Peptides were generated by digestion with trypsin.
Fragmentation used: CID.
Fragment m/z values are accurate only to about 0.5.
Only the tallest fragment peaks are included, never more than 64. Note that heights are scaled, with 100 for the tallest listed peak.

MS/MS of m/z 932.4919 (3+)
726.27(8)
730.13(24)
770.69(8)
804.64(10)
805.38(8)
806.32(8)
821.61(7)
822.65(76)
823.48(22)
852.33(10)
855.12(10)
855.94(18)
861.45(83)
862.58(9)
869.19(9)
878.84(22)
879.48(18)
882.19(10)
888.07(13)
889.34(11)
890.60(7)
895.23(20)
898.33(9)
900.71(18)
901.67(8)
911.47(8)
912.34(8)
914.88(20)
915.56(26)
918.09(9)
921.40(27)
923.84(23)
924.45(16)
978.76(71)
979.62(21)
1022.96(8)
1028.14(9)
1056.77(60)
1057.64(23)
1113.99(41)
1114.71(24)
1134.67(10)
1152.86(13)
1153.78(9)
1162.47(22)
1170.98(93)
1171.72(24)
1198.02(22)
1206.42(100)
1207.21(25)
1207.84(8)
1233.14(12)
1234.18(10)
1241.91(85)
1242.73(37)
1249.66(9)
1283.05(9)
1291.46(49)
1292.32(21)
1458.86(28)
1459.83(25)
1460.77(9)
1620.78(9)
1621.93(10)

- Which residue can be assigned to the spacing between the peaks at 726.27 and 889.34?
  Observed 163.07, residue mass 163.06, matched to tyrosine (Y).

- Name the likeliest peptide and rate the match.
  LTVAANNGVAQIK(+57.02)PTNSGLYTTVYDK [high]

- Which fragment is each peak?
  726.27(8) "y6"
730.13(24) "y13++"
770.69(8) "?"
804.64(10) "y22+++"
805.38(8) "?"
806.32(8) "?"
821.61(7) "?"
822.65(76) "y14++"
823.48(22) "?"
852.33(10) "?"
855.12(10) "?"
855.94(18) "?"
861.45(83) "y24+++"
862.58(9) "?"
869.19(9) "b17++"
878.84(22) "y15++"
879.48(18) "?"
882.19(10) "?"
888.07(13) "?"
889.34(11) "y7"
890.60(7) "?"
895.23(20) "?"
898.33(9) "?"
900.71(18) "?"
901.67(8) "?"
911.47(8) "b10"
912.34(8) "?"
914.88(20) "?"
915.56(26) "?"
918.09(9) "?"
921.40(27) "?"
923.84(23) "?"
924.45(16) "?"
978.76(71) "y17++"
979.62(21) "?"
1022.96(8) "?"
1028.14(9) "y18++"
1056.77(60) "y19++"
1057.64(23) "?"
1113.99(41) "y20++"
1114.71(24) "?"
1134.67(10) "b12-H2O"
1152.86(13) "?"
1153.78(9) "?"
1162.47(22) "?"
1170.98(93) "y21++"
1171.72(24) "?"
1198.02(22) "?"
1206.42(100) "y22++"
1207.21(25) "?"
1207.84(8) "?"
1233.14(12) "?"
1234.18(10) "?"
1241.91(85) "y23++"
1242.73(37) "?"
1249.66(9) "?"
1283.05(9) "?"
1291.46(49) "y24++"
1292.32(21) "?"
1458.86(28) "y13"
1459.83(25) "y13 iso1"
1460.77(9) "?"
1620.78(9) "?"
1621.93(10) "?"